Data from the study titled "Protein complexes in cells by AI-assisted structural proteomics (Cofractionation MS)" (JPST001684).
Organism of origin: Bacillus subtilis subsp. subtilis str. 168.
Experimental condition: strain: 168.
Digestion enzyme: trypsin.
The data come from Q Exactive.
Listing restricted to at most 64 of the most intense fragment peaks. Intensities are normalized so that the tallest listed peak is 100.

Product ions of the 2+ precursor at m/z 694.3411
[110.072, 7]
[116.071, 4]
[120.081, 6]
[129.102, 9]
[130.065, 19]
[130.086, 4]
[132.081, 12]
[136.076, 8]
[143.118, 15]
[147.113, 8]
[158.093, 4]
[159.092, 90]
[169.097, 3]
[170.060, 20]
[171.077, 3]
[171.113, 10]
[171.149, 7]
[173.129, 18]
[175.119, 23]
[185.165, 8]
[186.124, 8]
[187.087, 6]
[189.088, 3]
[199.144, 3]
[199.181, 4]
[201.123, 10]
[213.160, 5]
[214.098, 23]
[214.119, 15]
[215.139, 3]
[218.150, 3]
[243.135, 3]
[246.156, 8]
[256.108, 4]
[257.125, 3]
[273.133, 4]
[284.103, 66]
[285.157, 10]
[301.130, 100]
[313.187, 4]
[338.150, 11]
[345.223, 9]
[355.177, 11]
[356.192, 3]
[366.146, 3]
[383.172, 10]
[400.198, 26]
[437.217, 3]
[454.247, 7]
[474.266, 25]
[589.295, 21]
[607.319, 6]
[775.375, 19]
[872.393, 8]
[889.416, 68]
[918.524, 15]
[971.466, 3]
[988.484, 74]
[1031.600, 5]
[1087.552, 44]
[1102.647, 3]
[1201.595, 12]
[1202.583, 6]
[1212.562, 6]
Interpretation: WNVVNWDEVAR
Chance of being right: 99%
Elemental formula: C63H90N18O18
Precursor error: -0.3 ppm
Bonds covered: 10 of 10
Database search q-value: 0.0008
From protein: Superoxide dismutase [Mn] (sodA, P54375)
Residues: 186-196
Precursor neutral mass: 1386.668 Da
Residues whose order the peaks leave open: none
What each peak is:
  143.118 int VA-CO
  158.093 y1-NH3
  159.092 Imm-W
  171.113 int VA
  171.149 int VV-CO
  175.119 y1
  186.124 int NV-CO
  199.144 int VV
  214.119 int NV
  246.156 y2
  273.133 a2
  284.103 b2-NH3
  301.130 b2
  313.187 int NVV
  345.223 y3
  383.172 b3-NH3
  400.198 b3
  474.266 y4
  589.295 y5
  775.375 y6
  872.393 y7-NH3
  889.416 y7
  971.466 y8-NH3
  988.484 y8
  1087.552 y9
  1201.595 y10